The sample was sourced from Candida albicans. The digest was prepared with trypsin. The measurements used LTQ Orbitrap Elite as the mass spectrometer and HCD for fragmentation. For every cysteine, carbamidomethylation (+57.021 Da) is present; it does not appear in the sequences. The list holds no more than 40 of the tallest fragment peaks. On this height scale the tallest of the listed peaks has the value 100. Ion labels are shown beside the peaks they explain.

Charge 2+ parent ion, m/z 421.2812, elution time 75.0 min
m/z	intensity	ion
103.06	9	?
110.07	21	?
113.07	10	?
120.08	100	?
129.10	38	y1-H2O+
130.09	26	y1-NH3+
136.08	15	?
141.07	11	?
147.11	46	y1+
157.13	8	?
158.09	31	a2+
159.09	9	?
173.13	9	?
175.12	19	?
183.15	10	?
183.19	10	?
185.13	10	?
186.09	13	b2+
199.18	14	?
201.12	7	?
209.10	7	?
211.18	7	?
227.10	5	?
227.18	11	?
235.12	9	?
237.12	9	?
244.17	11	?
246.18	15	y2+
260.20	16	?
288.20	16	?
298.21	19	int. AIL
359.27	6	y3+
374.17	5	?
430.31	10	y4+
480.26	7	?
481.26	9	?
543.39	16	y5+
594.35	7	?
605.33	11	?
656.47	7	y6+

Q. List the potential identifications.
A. NAILAIVK
Estimated probability: 99%
Alternative assignments: none in contention

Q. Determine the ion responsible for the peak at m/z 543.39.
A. The peak at m/z 543.39 is y5+: the last 5 residues (LAIVK), charge 1+.

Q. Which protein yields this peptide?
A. K Homology domain-containing protein (CAALFM_C111860WA, A0A1D8PF90), residues 262 to 269.